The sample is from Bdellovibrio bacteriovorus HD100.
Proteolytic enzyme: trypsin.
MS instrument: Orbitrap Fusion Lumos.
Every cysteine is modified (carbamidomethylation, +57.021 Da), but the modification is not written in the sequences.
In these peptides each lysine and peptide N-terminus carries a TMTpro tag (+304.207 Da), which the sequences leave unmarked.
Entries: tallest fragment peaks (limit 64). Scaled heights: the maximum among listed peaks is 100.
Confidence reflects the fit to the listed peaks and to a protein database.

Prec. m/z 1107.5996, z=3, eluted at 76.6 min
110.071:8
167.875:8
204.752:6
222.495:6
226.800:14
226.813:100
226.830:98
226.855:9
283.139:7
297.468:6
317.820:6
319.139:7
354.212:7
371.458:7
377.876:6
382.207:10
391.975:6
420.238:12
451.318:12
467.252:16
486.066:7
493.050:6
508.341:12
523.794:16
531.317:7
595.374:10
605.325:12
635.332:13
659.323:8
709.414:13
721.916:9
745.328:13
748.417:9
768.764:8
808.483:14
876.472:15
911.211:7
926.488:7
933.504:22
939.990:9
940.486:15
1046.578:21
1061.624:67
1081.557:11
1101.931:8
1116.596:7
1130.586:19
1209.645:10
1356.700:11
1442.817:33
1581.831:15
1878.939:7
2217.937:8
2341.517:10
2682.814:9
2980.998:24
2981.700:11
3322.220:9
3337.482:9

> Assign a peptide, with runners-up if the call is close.
DSQIQGLYFVGAGTHPGAGVPGVVNSGK 0.99

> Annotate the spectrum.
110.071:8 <imm. H>
167.875:8 <none>
204.752:6 <none>
222.495:6 <none>
226.800:14 <none>
226.813:100 <none>
226.830:98 <none>
226.855:9 <none>
283.139:7 <internal PGAG>
297.468:6 <none>
317.820:6 <none>
319.139:7 <none>
354.212:7 <none>
371.458:7 <none>
377.876:6 <none>
382.207:10 <internal PGAGV>
391.975:6 <none>
420.238:12 <b1>
451.318:12 <y1>
467.252:16 <none>
486.066:7 <none>
493.050:6 <none>
508.341:12 <y2>
523.794:16 <none>
531.317:7 <y8++>
595.374:10 <y3>
605.325:12 <none>
635.332:13 <b3>
659.323:8 <none>
709.414:13 <y4>
721.916:9 <y13++>
745.328:13 <none>
748.417:9 <b4>
768.764:8 <none>
808.483:14 <y5>
876.472:15 <b5>
911.211:7 <none>
926.488:7 <none>
933.504:22 <b6>
939.990:9 <b15++>
940.486:15 <b15++ isotope>
1046.578:21 <b7>
1061.624:67 <y8>
1081.557:11 <none>
1101.931:8 <p-NH3+++>
1116.596:7 <none>
1130.586:19 <b20++>
1209.645:10 <b8>
1356.700:11 <b9>
1442.817:33 <y13>
1581.831:15 <none>
1878.939:7 <b15>
2217.937:8 <none>
2341.517:10 <none>
2682.814:9 <none>
2980.998:24 <none>
2981.700:11 <none>
3322.220:9 <none>
3337.482:9 <none>

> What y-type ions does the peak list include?
y1, y2, y3, y4, y5, y8 and y13.